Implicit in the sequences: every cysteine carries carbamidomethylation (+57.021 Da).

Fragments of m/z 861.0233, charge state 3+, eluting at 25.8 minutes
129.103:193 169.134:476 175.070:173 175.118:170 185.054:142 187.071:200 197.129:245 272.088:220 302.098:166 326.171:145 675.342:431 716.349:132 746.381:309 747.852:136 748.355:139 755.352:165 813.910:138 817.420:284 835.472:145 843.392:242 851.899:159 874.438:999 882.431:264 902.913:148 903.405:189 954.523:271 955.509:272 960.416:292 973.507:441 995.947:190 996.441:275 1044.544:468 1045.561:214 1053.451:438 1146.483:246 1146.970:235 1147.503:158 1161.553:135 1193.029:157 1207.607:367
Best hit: DSSGEDADDEESHYAVGAAGESVQR (prob. 0.99)
Modified residues: none; Chemical formula: C102H153N31O48; Monoisotopic mass: 2580.0484 Da; Mass error: -0.1 ppm; Cleavages seen: 14 of 24; Measured neutral mass: 2580.048 Da; Residues whose order the peaks leave open: D1-S3, G4-E5, D9-E11, S12-H13, G20-Q24
Matched peaks:
- a_2, 175.07
- y_1, 175.12
- b_2-18, 185.05
- int GE, 187.07
- b_3-18, 272.09
- int GED, 302.10
- y_6, 675.34
- y_14^2, 716.35
- y_7, 746.38
- y_8, 817.42
- y_9, 874.44
- y_17^2, 902.91
- y_10-18, 955.51
- y_18^2, 960.42
- y_10, 973.51
- y_19^2, 995.95
- y_19^2 13C, 996.44
- y_11, 1044.54
- y_20^2, 1053.45
- y_22^2, 1146.48
- y_12, 1207.61

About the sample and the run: Recorded for this sample: run type: standard. The method of fragmentation was HCD. Sample: chemically synthesised peptides.